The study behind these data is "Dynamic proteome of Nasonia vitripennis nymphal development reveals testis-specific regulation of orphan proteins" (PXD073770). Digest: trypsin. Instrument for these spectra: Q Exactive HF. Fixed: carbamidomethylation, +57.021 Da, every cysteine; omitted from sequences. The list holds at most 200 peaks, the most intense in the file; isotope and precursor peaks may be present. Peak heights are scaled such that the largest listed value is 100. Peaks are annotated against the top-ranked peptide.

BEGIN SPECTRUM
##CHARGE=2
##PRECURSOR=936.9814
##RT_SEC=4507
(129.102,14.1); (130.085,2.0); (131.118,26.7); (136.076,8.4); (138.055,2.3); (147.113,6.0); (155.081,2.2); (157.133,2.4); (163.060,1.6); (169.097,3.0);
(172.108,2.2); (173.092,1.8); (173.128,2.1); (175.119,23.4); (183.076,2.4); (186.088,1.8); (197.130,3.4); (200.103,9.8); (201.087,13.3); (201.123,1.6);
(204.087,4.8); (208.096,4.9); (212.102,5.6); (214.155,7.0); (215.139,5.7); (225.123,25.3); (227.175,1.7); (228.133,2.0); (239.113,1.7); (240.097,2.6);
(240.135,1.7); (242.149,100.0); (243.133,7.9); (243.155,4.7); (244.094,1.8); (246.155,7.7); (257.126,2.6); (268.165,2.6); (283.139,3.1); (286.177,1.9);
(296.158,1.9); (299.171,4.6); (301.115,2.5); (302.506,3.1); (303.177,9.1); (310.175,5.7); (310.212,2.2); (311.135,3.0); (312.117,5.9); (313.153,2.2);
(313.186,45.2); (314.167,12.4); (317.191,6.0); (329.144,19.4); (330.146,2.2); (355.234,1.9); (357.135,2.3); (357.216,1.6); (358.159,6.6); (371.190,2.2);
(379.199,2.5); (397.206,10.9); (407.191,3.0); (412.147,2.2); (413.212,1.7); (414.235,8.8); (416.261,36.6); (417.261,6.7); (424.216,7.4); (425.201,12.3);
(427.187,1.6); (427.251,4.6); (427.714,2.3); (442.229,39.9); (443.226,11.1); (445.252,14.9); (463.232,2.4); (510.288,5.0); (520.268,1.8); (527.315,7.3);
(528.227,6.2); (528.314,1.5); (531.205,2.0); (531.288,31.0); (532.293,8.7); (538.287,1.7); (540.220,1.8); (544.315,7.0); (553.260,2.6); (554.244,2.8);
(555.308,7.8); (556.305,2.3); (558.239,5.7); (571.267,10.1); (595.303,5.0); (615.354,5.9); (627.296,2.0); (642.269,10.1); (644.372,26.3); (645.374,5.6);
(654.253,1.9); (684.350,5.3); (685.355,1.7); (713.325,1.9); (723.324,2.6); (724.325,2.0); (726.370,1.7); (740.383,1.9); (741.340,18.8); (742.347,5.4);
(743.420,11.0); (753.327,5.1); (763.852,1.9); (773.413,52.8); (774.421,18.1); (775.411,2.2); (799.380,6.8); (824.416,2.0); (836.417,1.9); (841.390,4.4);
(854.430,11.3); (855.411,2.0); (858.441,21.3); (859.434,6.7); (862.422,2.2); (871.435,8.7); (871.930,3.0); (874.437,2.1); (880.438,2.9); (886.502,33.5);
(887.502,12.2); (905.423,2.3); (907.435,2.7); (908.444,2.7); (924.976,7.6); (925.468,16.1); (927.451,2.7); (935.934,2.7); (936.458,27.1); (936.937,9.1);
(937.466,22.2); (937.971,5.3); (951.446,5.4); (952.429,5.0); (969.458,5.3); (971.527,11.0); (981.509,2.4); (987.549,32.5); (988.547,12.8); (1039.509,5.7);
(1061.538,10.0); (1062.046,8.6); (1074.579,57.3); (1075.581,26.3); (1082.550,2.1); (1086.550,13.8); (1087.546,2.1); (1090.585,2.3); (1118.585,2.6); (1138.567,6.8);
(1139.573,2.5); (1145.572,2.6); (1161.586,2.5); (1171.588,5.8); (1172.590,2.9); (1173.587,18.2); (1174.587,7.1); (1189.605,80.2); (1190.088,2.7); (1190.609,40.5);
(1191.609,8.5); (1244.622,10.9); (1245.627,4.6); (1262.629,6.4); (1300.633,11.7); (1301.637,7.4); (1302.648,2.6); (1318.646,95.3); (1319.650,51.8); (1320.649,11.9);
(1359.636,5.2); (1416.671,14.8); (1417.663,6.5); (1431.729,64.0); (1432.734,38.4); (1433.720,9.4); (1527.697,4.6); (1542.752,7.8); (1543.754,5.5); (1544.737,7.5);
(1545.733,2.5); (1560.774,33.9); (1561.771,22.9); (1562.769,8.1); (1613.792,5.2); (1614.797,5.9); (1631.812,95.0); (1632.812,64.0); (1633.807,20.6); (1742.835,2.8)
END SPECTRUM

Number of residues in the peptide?
Peptide length = 16 residues.

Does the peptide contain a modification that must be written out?
No, none.

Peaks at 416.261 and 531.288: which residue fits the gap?
With a residue mass of 115.027, aspartate (D) matches the gap of 115.027.

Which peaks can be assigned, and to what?
y1 +R at 175.119, y2 +Q at 303.177, y3 +L at 416.261, y4 +D at 531.288, y5 +L at 644.372, y6 +E at 773.413, y7 +I at 886.502, y8 +T at 987.549, y9 +S at 1074.579, y10 +D at 1189.605, y10^2 at 595.303, y11 +E at 1318.646, y12 +L at 1431.729, y13 +E at 1560.774, y14 +A at 1631.812, y15^2 +Q at 880.438, b2 +IQ at 242.149, b3 +A at 313.186, b4 +E at 442.229, b5 +L at 555.308, b6 +E at 684.350, b7 +D at 799.380, y10-H2O at 1171.588, y11-H2O at 1300.633, y13-H2O at 1542.752, y14-H2O at 1613.792, y14-NH3 at 1614.797, y15-NH3 at 1742.835, y15-H2O^2 at 871.435, b2-NH3 at 225.123, b3-NH3 at 296.158, b4-H2O at 424.216, b4-NH3 at 425.201, b5-NH3 at 538.287, b9-H2O at 969.458, a2 at 214.155, a4 at 414.235, a5 at 527.315, internal-QA-CO at 172.108, internal-AE-CO at 173.092, internal-AE-H2O at 183.076, internal-TI-H2O at 197.130, internal-QA at 200.103, internal-AE at 201.087, internal-TI at 215.139, internal-EL at 243.133, internal-QAE-H2O at 311.135, internal-QAE at 329.144, internal-LED at 358.159, b2+i at 243.155, internal-QAE+i at 330.146, y3+i at 417.261, a5+i at 528.314, y4+i at 532.293, y5+i at 645.374, b6+i at 685.355, y6+i at 774.421, y15-H2O^2+i at 871.930, y7+i at 887.502, y8+i at 988.547, y9+i at 1075.581, y10-H2O+i at 1172.590, y10+i at 1190.609, y10+2i at 1191.609, y11-H2O+i at 1301.637, y11-H2O+2i at 1302.648, y11+i at 1319.650, y11+2i at 1320.649, y12+i at 1432.734, y13-H2O+i at 1543.754, y13+i at 1561.771, y13+2i at 1562.769, y14+i at 1632.812, y14+2i at 1633.807

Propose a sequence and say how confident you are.
IQAELEDSTIELDLQR [very strong]
Probable second peptide in the scan: NPATEEVIANVQQGDASDIDQAVQAAR (3+, m/z 937.46): b2 at 212.102, y2 at 246.155, b3 at 283.139, y3 at 317.191, y4 at 445.252, y6 at 615.354, b6 at 642.269, b7 at 741.340, y7 at 743.420, b8 at 854.430, y8 at 858.441, b9 at 925.468, y9 at 971.527, b10 at 1039.509, y10 at 1086.550, b11 at 1138.567, y11 at 1173.587, y12 at 1244.622, y14 at 1416.671, y15 at 1544.737